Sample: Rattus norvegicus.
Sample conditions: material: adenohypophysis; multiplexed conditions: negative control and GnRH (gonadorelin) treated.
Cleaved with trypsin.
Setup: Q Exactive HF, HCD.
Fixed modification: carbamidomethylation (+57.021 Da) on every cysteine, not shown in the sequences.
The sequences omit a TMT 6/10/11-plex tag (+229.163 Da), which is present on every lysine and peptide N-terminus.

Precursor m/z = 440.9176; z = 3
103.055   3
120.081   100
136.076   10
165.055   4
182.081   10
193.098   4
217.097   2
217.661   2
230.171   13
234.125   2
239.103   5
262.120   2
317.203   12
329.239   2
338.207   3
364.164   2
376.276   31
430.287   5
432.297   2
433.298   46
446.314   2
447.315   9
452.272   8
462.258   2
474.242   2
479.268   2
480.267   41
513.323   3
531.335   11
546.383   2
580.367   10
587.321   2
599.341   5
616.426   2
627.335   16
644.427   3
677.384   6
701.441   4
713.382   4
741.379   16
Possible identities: {"SYFNFGK": "99%"}
Mods: only the fixed ones | Molecular formula: C58[13C]8H95N11[15N]2O15 | Theoretical neutral mass: 1319.7280 Da | Mass error: +2.3 ppm | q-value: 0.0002 | Protein match: Transmembrane protein 87A (Predicted) (Tmem87a, A6HPI7) | Location: 88-94 | Taxon: Rattus norvegicus
Assignments:
m/z 376.276: y1 +K
m/z 433.298: y2 +G
m/z 580.367: y3 +F
m/z 317.203: b1 +S
m/z 480.267: b2 +Y
m/z 627.335: b3 +F
m/z 741.379: b4 +N
m/z 677.384: y4-NH3
m/z 462.258: b2-H2O
m/z 452.272: a2
m/z 599.341: a3
m/z 713.382: a4
m/z 234.125: FN-CO internal
m/z 262.120: FN internal
m/z 120.081: imm. F
m/z 136.076: imm. Y
m/z 230.171: intact tag